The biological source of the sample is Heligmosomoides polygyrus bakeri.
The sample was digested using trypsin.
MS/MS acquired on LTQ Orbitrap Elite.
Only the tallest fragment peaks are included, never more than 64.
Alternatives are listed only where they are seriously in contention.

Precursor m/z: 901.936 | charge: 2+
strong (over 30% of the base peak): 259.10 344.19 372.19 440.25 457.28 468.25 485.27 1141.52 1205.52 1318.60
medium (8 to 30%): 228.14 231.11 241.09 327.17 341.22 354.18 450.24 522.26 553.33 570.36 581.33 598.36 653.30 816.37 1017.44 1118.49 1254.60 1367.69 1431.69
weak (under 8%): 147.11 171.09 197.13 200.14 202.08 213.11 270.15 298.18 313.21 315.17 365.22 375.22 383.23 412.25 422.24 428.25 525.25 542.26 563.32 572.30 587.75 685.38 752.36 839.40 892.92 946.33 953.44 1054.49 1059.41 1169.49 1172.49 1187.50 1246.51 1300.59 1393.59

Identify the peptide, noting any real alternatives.
GSNLLISTNSYMM[Oxidation]DLK (confidence 0.98)

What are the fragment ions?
{"147.11": "y1 +K", "375.22": "y3 +DL", "522.26": "y4 +M[Oxidation]", "653.30": "y5 +M", "816.37": "y6 +Y", "1017.44": "y8 +NS", "1118.49": "y9 +T", "1205.52": "y10 +S", "1318.60": "y11 +I", "1431.69": "y12 +L", "259.10": "b3 +GSN", "372.19": "b4 +L", "485.27": "b5 +L", "598.36": "b6 +I", "752.36": "y6-CH4SO", "839.40": "y7-CH4SO", "953.44": "y8-CH4SO", "1054.49": "y9-CH4SO", "1141.52": "y10-CH4SO", "1187.50": "y10-H2O", "1254.60": "y11-CH4SO", "1300.59": "y11-H2O", "1367.69": "y12-CH4SO", "241.09": "b3-H2O", "354.18": "b4-H2O", "468.25": "b5-NH3", "581.33": "b6-NH3", "231.11": "a3", "344.19": "a4", "457.28": "a5", "570.36": "a6", "892.92": "parent-H2O^2", "202.08": "internal SN", "315.17": "internal SNL", "341.22": "internal NLL", "428.25": "internal SNLL"}

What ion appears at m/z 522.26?
The ion observed at m/z 522.26 is y4. It represents the last 4 residues (MDLK), charge 1+.